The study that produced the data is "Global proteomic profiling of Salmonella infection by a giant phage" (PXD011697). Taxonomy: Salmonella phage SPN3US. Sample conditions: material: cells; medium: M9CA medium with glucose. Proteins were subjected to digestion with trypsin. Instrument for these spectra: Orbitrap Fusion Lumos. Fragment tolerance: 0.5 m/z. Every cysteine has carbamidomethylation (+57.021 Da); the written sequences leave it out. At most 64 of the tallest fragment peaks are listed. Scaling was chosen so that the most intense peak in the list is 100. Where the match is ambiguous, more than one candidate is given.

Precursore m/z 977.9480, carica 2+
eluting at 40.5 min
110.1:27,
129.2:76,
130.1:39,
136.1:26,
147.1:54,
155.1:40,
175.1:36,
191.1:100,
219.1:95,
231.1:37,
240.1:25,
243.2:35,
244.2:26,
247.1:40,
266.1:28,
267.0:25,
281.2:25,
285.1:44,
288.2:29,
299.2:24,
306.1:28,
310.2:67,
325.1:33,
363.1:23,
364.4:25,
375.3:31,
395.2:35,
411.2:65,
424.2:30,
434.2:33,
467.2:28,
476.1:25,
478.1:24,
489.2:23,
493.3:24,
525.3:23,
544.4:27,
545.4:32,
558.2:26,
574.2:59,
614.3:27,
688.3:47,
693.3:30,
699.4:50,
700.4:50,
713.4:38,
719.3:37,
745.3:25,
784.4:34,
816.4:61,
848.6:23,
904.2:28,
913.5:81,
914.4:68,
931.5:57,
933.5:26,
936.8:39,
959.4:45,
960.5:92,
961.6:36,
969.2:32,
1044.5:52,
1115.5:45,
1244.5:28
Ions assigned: 191.1 [a(2)], 219.1 [b(2)], 129.2 [y(1)-H2O], 310.2 [y(2)], 411.2 [y(3)], 816.4 [y(6)], 574.2 [y(4)], 931.5 [y(7)], 147.1 [y(1)], 1044.5 [y(8)], 688.3 [y(5)], 1115.5 [y(9)], 434.2 [b(5)], 969.2 [prec-H2O^2+], 693.3 [b(7)-H2O], 288.2 [b(3)-H2O], 1244.5 [y(10)], 306.1 [b(3)], 558.2 [y(9)^2+], 136.1 [Imm-Y], 363.1 [b(4)]
Proposed peptides:
* M[+15.9949]ASGANYEAIDKNYTYK (prob. 99%)
Chemical formula: C85H127N21O30S
Error: +1.8 ppm
Matched intensity: 41%
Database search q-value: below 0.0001
Neutral mass: 1953.881 Da
Order taken from the database: M1-A2, N6-Y7